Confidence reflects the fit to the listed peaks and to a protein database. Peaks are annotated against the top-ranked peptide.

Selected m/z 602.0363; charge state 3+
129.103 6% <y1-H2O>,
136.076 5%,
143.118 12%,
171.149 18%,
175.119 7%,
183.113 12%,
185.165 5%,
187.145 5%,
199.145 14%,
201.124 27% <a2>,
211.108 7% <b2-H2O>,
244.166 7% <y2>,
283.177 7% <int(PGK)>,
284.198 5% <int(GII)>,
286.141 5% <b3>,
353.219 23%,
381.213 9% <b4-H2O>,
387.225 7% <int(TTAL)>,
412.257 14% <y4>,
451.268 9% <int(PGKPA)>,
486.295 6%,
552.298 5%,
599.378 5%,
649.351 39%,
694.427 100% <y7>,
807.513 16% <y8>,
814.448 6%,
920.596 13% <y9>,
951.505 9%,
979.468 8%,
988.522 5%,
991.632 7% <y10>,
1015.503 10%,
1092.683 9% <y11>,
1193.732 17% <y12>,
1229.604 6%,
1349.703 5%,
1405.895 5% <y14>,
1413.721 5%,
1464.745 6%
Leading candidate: EVGIIVTTALIPGKPAPK
How sure: 99%
Calculated monoisotopic mass: 1803.0870 Da | Mass error: +0.1 ppm | Protein: NAD(P) transhydrogenase subunit alpha (pntA, A0A7H8UHC3) | Residues: 248-265 | Protein's organism: Enterobacter cloacae | Observed mass: 1803.087 Da

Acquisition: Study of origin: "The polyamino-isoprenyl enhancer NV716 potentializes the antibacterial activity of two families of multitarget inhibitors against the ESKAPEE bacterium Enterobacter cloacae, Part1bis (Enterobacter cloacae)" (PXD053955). Sample species: Enterobacter cloacae. Experimental condition: strain: ATCC 23355; material: cell lysate; extract: streptavidin enrichment of click-labelled proteins. The digesting enzyme was trypsin. Data were collected on Q Exactive Plus. Fragment peaks have been charge-reduced to 1+ wherever their charge could be determined.